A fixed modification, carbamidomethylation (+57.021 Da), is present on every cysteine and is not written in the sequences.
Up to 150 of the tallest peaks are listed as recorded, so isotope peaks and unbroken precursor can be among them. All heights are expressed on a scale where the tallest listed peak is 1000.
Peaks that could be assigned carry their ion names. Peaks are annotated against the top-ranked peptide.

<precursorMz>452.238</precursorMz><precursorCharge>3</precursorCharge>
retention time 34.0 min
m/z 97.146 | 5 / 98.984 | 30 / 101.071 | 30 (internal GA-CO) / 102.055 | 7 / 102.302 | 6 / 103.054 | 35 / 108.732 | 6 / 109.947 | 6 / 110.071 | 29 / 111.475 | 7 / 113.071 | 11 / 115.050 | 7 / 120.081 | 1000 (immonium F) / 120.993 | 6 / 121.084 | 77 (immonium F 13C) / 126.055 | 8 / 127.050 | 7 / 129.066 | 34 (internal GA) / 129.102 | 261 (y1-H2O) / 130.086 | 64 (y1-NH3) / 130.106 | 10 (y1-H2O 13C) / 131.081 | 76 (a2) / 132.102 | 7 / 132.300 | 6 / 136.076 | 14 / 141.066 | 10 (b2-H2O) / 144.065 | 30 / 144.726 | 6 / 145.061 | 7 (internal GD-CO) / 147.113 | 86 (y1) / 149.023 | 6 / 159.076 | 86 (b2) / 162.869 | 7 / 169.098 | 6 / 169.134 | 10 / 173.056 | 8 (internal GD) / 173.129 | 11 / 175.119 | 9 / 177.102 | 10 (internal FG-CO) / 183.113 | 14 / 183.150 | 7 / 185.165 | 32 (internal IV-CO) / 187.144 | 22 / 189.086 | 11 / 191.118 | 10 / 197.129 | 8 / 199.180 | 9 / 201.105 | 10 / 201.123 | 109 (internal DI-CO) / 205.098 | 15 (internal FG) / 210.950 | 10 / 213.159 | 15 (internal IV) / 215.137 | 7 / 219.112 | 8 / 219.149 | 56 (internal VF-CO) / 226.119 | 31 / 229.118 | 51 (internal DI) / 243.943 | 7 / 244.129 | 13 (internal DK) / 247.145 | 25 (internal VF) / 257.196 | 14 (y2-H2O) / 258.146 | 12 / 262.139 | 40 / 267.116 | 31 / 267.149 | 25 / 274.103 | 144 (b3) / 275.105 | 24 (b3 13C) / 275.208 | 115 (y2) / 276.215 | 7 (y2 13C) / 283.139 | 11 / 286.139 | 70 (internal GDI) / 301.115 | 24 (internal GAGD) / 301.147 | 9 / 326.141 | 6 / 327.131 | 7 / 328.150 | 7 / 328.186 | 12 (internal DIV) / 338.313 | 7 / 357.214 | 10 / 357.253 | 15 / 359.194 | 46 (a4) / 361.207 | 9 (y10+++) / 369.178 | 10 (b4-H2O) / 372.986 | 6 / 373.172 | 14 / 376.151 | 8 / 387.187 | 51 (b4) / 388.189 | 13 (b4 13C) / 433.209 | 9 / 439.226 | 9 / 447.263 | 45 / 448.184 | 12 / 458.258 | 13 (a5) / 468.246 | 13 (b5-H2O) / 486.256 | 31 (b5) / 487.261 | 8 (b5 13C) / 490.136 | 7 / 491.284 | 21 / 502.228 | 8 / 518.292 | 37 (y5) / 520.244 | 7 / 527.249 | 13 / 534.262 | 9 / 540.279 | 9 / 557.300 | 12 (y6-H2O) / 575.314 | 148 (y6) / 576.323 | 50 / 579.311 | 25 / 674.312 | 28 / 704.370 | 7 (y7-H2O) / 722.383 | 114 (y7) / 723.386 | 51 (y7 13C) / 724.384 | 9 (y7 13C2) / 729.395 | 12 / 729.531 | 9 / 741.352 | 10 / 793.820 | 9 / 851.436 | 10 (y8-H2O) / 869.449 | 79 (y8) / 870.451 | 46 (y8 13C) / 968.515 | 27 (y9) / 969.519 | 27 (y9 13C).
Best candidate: TGDIVFFGAGDKK
Confidence in the match: 99%
PTMs: none | Formula: C62H95N15O19 | Theoretical neutral mass: 1353.6929 Da | Bond coverage: 9 of 12 | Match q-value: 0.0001 | Protein's organism: Helicobacter pylori | Order not fixed by the main ion series: T1-G2, A9-D11

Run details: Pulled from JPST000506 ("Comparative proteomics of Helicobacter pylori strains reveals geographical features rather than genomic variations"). The protease used was trypsin.